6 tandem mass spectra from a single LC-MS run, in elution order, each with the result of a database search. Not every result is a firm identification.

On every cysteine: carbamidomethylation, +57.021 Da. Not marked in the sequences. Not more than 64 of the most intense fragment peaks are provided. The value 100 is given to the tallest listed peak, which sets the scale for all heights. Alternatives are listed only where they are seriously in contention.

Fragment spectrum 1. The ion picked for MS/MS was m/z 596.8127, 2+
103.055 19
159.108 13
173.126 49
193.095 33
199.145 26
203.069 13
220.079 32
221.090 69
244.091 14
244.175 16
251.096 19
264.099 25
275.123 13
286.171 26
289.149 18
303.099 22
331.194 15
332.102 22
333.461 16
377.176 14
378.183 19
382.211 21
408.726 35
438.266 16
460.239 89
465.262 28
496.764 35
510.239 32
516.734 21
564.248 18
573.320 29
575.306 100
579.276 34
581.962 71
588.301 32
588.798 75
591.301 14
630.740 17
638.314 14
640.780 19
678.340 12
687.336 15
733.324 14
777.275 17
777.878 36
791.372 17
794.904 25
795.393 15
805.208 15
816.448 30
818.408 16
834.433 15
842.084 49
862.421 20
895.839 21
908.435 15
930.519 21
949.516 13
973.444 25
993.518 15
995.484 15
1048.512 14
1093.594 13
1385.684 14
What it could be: {"(+43.01)-GYLDKLEPSK": 0.75, "something else": 0.25}
Explained peaks: y3 331.194 | y4 460.239 | y5 573.320 | y7 816.448 | y7^2 408.726 | y8^2 465.262 | b2 264.099 | b3 377.176 | b7 862.421 | a7 834.433 | p-17^2 588.301

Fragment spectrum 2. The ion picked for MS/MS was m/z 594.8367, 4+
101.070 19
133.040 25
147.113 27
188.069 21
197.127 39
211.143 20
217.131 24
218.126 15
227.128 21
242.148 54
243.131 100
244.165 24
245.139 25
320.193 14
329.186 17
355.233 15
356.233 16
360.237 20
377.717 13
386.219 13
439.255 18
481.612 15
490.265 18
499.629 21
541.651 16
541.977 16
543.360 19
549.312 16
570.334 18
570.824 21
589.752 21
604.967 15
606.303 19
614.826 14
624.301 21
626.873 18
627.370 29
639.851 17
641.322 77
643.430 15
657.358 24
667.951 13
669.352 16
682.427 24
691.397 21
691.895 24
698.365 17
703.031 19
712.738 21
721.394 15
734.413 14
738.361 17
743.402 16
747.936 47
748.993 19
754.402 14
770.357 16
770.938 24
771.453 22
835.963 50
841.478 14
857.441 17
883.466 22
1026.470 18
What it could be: {"LQLN(+0.98)GNLQLELAQVLAQERPK": 0.75, "LQLNGN(+0.98)LQLELAQVLAQERPK": 0.20}
Explained peaks for the first candidate: y1 147.113 | y2 244.165 | y5 657.358 | y5^2 329.186 | y7 841.478 | y10^2 570.334 | y11^2 626.873 | y12^2 691.397 | y13^2 747.936 | y14^3 541.651 | b2 242.148 | b3 355.233 | b6 641.322 | b7 754.402 | b6-17 624.301 | Q immonium 101.070 | y12^2 M+1 691.895

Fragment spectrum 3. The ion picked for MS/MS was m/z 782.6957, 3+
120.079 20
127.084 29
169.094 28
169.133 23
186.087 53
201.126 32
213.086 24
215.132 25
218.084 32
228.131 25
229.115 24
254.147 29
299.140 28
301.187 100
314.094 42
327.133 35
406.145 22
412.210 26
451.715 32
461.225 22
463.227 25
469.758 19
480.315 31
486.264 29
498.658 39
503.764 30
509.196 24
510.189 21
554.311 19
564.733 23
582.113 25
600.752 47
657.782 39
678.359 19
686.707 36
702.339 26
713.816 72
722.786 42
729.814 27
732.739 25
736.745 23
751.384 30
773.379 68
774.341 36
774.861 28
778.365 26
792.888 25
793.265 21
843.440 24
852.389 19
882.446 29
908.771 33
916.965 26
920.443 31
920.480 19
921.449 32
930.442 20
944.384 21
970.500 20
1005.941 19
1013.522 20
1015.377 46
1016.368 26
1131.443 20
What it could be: {"CHDFQ(-17.03)CALLANLFASEGQPGK": 0.35, "something else": 0.65}
Explained peaks: y3 301.187 | y5 486.264 | y7 702.339 | y8 773.379 | y9 920.443 | b8 1015.377 | b9^2 564.733 | b12^2 713.816 | F immonium 120.079 | y9 M+1 921.449

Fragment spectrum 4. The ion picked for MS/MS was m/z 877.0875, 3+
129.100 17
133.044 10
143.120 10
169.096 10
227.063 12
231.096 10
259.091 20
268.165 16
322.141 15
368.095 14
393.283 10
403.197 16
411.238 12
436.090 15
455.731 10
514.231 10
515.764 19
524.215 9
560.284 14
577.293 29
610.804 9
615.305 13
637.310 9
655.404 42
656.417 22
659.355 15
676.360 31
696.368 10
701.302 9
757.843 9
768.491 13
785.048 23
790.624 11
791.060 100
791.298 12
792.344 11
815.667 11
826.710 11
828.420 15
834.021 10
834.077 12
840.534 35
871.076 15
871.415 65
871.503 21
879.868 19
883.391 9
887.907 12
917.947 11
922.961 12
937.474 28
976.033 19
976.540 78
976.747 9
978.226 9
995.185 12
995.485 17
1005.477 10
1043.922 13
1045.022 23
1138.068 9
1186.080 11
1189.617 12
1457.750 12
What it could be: no peptide assigned

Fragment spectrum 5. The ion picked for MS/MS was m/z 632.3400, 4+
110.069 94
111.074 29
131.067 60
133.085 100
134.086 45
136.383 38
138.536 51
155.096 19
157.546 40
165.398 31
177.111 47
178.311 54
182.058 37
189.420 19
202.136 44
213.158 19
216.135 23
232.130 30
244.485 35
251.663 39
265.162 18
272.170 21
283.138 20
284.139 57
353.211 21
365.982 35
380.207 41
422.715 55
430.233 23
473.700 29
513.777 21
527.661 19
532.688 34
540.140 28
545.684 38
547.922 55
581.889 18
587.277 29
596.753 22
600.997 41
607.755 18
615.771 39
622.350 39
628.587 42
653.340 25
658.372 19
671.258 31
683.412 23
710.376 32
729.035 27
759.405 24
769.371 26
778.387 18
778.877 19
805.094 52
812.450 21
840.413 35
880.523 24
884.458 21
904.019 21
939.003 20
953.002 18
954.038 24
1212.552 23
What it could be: no reliable match

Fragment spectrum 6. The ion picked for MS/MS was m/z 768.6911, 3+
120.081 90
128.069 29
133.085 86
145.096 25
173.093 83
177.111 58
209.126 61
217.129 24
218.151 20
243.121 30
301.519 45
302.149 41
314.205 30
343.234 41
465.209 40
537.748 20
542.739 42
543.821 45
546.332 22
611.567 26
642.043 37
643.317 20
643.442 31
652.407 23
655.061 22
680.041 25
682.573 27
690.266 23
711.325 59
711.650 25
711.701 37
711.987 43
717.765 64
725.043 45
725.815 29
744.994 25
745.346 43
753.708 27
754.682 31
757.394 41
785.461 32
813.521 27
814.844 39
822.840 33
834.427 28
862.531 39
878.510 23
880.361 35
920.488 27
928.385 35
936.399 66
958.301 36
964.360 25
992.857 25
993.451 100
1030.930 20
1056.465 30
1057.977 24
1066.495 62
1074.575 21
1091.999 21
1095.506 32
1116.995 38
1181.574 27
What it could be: no reliable match

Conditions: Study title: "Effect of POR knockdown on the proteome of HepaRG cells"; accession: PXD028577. Origin (species): Homo sapiens. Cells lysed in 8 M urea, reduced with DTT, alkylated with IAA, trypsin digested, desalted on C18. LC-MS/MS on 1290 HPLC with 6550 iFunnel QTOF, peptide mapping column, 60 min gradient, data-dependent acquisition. Experimental condition: strain: HepaRG; material: differentiated HepaRG cells. Proteins were cut into peptides with trypsin. Mass spectrometer: 6550 iFunnel Q-TOF LC/MS.